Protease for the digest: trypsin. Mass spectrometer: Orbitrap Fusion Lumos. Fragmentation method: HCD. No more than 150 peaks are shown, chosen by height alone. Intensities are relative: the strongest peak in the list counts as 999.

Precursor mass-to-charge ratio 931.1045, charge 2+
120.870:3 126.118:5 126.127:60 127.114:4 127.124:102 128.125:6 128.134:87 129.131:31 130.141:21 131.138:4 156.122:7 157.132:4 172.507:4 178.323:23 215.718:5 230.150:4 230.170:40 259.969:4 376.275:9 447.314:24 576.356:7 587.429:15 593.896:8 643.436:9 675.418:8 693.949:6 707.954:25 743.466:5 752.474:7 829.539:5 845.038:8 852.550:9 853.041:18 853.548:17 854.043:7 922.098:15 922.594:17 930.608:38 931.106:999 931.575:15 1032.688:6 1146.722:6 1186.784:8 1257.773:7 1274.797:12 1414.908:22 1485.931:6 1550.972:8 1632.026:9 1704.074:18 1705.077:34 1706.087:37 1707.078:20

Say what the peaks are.
y1 +K(tmt) 376.275
y2 +A 447.314
y3 +E 576.356
y4 +V 675.418
y5 +K(tmt) 1032.688
y6 +N 1146.722
y7 +Q 1274.797
b1 +(tmt)-K(tmt) 587.429
b3 +QN 829.539
b4 +K(tmt) 1186.784
b4 2+ 593.896
b5 2+ +V 643.436
b6 +E 1414.908
b6 2+ 707.954
b7 +A 1485.931
b7 2+ 743.466
y7-NH3 1257.773
precursor-H2O 2+ 922.098
precursor 2+ 931.106
whole tag 230.170
tag reporter 126.118
tag reporter 126.127
tag reporter 127.124
tag reporter 128.125
tag reporter 128.134
tag reporter 129.131
tag reporter 130.141
tag reporter 131.138
precursor-H2O 2+ iso1 922.594

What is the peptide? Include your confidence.
(tmt)-K(tmt)QNK(tmt)VEAK(tmt) [high, 99%]

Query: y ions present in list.
y1, y2, y3, y4, y5, y6 and y7.